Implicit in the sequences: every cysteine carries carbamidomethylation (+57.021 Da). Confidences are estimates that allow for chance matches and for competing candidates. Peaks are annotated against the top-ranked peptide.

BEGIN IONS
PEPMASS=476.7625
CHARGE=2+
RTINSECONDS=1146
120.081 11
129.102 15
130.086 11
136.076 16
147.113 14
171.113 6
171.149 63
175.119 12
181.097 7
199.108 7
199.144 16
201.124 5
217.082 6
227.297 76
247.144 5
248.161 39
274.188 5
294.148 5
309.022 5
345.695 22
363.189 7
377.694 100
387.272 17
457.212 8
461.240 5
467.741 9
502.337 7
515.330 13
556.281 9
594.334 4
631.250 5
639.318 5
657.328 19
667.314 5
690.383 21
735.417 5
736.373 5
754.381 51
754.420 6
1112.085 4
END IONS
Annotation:
147.113 → y1
294.148 → y2
457.212 → y3
556.281 → y4
657.328 → y5
754.381 → y6
377.694 → y6²⁺
199.144 → b2
129.102 → y1-H2O
130.086 → y1-NH3
639.318 → y5-H2O
690.383 → y6-CH4SO
736.373 → y6-H2O
345.695 → y6-CH4SO²⁺
171.149 → a2
171.113 → int(PT-CO)
181.097 → int(PT-H2O)
199.108 → int(PT)
201.124 → int(TV)
461.240 → int(PTVY)
136.076 → immonium Y
Likeliest peptide: VVPTVYM(+15.99)K
Assignment confidence: 0.99
Formula: C44H73N9O12S | Calculated mass: 951.5099 Da | Intensity explained: 63% | Cleavages seen: 6 of 7 | Protein: Endoplasmic reticulum-Golgi intermediate compartment protein 3 (ERGIC3, Q9Y282) | Protein's organism: Homo sapiens

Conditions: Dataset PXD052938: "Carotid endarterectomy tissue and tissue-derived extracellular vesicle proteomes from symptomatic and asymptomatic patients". Sample origin: Homo sapiens. Cleaved with trypsin. Fragmentation: HCD; instrument: Orbitrap Exploris 480.